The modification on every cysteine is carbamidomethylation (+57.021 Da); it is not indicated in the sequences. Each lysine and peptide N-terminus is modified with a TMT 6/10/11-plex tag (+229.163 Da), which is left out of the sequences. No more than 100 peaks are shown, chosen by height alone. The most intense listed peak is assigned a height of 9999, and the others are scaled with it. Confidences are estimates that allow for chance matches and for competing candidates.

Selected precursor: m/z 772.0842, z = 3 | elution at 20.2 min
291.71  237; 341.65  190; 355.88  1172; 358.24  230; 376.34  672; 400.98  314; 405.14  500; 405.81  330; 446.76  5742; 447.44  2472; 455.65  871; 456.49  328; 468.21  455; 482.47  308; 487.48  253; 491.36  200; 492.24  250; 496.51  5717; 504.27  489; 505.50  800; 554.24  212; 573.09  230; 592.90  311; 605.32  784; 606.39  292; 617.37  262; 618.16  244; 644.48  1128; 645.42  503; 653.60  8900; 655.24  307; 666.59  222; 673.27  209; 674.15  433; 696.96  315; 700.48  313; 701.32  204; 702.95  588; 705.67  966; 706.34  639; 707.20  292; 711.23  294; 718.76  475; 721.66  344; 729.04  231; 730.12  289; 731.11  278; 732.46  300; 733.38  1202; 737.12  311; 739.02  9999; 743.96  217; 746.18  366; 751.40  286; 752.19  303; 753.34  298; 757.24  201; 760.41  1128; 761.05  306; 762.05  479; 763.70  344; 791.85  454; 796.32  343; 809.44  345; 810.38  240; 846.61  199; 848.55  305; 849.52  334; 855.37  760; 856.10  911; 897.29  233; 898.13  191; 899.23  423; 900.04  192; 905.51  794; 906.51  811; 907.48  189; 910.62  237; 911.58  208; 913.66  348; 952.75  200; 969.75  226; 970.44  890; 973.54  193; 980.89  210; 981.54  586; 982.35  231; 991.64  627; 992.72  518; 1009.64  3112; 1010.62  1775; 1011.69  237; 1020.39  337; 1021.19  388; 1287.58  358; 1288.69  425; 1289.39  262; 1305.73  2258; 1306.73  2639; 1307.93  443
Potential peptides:
  THIEVTVPTSN[Deamidated]GDQTQK [95%]
Calculated mass: 2313.2218 Da
Matched intensity: 49%
Bond coverage: 10 of 16
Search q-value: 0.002
Source protein: Protein 4.1 (EPB41, P11171)
Position in protein: 619-635
Protein's organism: Homo sapiens
Observed mass: 2313.231 Da
Order not shown by the fragments: T1-H2, I3-E4, P8-N11, Q14-T15
Peak labels: y1 +K = 376.34; y2 +Q = 504.27; y4 +QT = 733.38; y5 +D = 848.55; y6 +G = 905.51; y10 = 1305.73; y10++ = 653.60; y11++ +V = 702.95; b2 +TH = 468.21; b4++ +IE = 355.88; b5 +V = 809.44; b6 +T = 910.62; b6++ = 455.65; b7 +V = 1009.64; b7++ = 505.50; b11++ = 705.67; b16++ = 970.44; y10-H2O++ = 644.48; b6-H2O++ = 446.76; b7-H2O = 991.64; b7-H2O++ = 496.51; b7 M+1 = 1010.62

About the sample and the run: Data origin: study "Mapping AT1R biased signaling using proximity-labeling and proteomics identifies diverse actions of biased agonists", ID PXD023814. Source organism: Homo sapiens. Recorded for this sample: material: cells (streptavidin-enriched proximity-labeled proteins); genotype: doxycycline-inducible AT1R-APEX overexpression; extract: biotin-streptavidin enrichment; method: TMT multiplexed labeling, Orbitrap. Proteins were cut into peptides with trypsin. Fragmentation technique: CID. Fragment masses are of low resolution, good to about 0.5 m/z.